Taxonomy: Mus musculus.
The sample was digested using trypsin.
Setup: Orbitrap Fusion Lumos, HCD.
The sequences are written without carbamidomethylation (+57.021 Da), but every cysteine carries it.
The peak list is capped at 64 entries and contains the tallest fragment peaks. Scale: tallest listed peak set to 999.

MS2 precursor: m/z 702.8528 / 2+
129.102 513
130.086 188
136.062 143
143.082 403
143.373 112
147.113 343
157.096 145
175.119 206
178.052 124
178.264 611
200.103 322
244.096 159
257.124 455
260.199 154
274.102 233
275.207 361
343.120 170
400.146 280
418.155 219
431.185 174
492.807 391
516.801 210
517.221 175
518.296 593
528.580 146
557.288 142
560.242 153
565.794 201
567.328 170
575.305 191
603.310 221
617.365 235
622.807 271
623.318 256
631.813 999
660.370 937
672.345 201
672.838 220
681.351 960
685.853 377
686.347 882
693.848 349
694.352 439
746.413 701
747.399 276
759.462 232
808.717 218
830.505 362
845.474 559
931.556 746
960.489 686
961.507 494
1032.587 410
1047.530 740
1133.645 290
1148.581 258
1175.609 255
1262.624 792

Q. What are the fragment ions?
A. 147.11 y1 +K; 275.21 y2 +K; 518.30 y4 +NE; 617.37 y5 +V; 746.41 y6 +E; 845.47 y7 +V; 960.49 y8 +D; 1047.53 y9 +S; 1148.58 y10 +T; 603.31 y11(2+) +G; 1262.62 y12 +G; 631.81 y12(2+); 143.08 b1 +[+43.0058]-V; 200.10 b2 +G; 257.12 b3 +G; 560.24 b6 +TSD; 129.10 y1-H2O; 130.09 y1-NH3; 565.79 y10-H2O(2+); 622.81 y12-H2O(2+); 693.85 precursor-H2O(2+); 694.35 precursor-H2O(2+) isotope

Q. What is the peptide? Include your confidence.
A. [+43.0058]-VGGTSDVEVNEKK
How sure: probable

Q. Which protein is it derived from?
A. 60 kDa heat shock protein, mitochondrial (Hspd1, P63038), residues 406 to 418.